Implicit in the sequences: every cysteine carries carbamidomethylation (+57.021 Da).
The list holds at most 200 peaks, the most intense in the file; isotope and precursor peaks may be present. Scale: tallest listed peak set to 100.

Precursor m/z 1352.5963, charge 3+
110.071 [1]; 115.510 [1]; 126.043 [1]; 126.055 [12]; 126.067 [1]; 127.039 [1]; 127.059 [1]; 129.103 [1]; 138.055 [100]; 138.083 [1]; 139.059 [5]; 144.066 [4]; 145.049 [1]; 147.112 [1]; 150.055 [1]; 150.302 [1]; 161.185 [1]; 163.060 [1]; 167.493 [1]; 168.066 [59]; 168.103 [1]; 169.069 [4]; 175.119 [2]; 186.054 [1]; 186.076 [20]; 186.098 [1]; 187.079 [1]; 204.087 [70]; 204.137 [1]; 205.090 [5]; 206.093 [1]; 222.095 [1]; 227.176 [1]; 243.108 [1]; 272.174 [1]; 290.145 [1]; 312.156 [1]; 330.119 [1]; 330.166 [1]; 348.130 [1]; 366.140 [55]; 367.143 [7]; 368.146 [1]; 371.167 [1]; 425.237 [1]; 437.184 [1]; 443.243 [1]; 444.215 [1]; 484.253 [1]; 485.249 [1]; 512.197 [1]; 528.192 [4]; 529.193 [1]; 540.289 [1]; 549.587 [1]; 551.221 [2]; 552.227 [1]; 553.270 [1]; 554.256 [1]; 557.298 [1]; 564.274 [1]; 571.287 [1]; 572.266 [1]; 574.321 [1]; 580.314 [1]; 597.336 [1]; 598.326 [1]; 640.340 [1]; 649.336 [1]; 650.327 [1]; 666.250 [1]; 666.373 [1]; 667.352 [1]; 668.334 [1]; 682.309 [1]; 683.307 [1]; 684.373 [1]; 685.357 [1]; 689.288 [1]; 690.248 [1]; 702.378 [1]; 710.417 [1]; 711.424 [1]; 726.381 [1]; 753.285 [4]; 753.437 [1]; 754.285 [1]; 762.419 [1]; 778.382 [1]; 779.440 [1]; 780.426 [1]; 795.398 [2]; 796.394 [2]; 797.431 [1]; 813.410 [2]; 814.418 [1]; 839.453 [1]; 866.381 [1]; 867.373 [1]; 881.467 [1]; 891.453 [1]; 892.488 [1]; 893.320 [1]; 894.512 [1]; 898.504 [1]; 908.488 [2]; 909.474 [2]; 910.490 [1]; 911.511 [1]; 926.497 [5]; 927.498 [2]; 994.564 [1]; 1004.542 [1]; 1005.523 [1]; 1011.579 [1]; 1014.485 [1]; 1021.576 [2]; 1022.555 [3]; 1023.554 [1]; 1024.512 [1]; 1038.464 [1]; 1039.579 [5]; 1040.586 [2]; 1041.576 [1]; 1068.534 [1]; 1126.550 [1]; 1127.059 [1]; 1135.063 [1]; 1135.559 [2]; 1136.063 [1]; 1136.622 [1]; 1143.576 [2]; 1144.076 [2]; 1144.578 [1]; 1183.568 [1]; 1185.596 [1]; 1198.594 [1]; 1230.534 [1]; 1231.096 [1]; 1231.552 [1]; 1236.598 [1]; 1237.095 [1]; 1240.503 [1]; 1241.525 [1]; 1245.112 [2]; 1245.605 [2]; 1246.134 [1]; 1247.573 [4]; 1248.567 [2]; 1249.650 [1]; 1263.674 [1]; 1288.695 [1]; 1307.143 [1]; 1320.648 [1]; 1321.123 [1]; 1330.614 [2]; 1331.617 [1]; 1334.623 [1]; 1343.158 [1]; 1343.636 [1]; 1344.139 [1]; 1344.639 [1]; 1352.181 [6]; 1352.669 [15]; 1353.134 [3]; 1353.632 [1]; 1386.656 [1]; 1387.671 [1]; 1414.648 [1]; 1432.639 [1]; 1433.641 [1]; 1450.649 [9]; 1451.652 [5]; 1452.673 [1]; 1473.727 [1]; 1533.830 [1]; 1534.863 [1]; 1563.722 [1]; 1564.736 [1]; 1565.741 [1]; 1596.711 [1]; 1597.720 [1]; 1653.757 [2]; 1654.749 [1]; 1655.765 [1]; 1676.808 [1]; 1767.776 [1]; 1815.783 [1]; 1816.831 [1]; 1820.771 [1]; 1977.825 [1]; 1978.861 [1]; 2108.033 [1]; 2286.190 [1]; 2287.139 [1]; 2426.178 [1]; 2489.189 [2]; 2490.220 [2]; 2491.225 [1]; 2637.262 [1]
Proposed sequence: IESINQQLLPLGNISDNM(ox)DR with an N-glycan of about 1769 Da, composition not settled, taking the precursor as the M+1 isotope peak - probable, 90%
Ions assigned: 175.12 y1 | 551.22 y4 | 753.29 y6 | 866.38 y7 | 1247.57 y11 | 685.36 b6 | 813.41 b7 | 926.50 b8 | 1039.58 b9 | 689.29 y6-CH4SO | 1183.57 y11-CH4SO | 1230.53 y11-NH3 | 1343.64 y12-NH3 | 795.40 b7-H2O | 796.39 b7-NH3 | 908.49 b8-H2O | 909.47 b8-NH3 | 1021.58 b9-H2O | 1022.56 b9-NH3 | 898.50 a8 | 1011.58 a9 | 138.06 ox HexNAc fragment | 144.07 ox HexNAc fragment | 168.07 ox HexNAc-2H2O | 186.08 ox HexNAc-H2O | 204.09 ox HexNAc | 366.14 ox HexHexNAc | 528.19 ox Hex2HexNAc | 1143.58 Y0^2+ | 1245.11 Y1^2+ | 227.18 internal LL | 243.11 internal NQ | 312.16 internal ESI-H2O | 330.17 internal ESI | 371.17 internal NQQ | 484.25 internal INQQ | 139.06 ox HexNAc fragment isotope | 169.07 ox HexNAc-2H2O isotope | 187.08 ox HexNAc-H2O isotope | 205.09 ox HexNAc isotope | 206.09 ox HexNAc 2nd isotope | 367.14 ox HexHexNAc isotope | 368.15 ox HexHexNAc 2nd isotope | 529.19 ox Hex2HexNAc isotope | 552.23 y4 isotope | 754.29 y6 isotope | 814.42 b7 isotope | 927.50 b8 isotope | 1023.55 b9-NH3 isotope | 1040.59 b9 isotope | 1144.08 Y0^2+ isotope | 1144.58 Y0^2+ 2nd isotope | 1245.61 Y1^2+ isotope | 1248.57 y11 isotope | 1344.64 y12-NH3 isotope

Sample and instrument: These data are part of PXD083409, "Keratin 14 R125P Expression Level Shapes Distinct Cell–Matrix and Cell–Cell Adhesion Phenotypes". The sample analysed here came from Homo sapiens. Recorded for this sample: material: integrin adhesion complexes from keratinocytes; time: 72 h culture; extract: DTBP-crosslinked integrin adhesion complex isolation, in-gel trypsin digestion. The peptides come from proteins digested with trypsin. Acquisition instrument: Q Exactive HF.